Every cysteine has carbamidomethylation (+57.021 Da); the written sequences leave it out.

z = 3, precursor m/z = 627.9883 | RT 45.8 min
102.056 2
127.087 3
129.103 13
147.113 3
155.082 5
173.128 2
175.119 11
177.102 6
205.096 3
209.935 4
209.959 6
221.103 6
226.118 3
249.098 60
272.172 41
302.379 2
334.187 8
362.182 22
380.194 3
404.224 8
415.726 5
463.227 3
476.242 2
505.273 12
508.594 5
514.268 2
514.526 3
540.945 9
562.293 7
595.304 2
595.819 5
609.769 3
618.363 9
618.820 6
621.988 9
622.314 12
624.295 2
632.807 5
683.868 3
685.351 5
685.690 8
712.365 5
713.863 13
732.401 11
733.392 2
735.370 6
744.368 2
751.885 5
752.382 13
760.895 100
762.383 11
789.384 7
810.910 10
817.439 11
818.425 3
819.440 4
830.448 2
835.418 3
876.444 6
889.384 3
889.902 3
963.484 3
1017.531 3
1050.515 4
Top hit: (-17.03)-QHIPYREDKNLTGTAR
Confidence: 0.99
Precursor error: -3.3 ppm | Intensity explained: 57% | Backbone bonds with an ion: 8 of 15 | Taxon: Homo sapiens | Neutral mass: 1880.943 Da
Fragment matches:
175.119: y_1
404.224: y_4
505.273: y_5
618.363: y_6
732.401: y_7
712.365: y_12++
760.895: y_13++
817.439: y_14++
249.098: b_2
362.182: b_3
632.807: b_10++
751.885: y_13-H2O++
752.382: y_13-NH3++
624.295: b_10-NH3++
221.103: a_2
334.187: a_3
621.988: precursor-H2O+++
622.314: precursor-NH3+++
789.384: internal-PYREDK
102.056: Imm-E

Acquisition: Species of origin: Homo sapiens. Sample conditions: material: cultured breast cancer cells. Protein digestion was performed with trypsin. MS2 fragmentation method: HCD.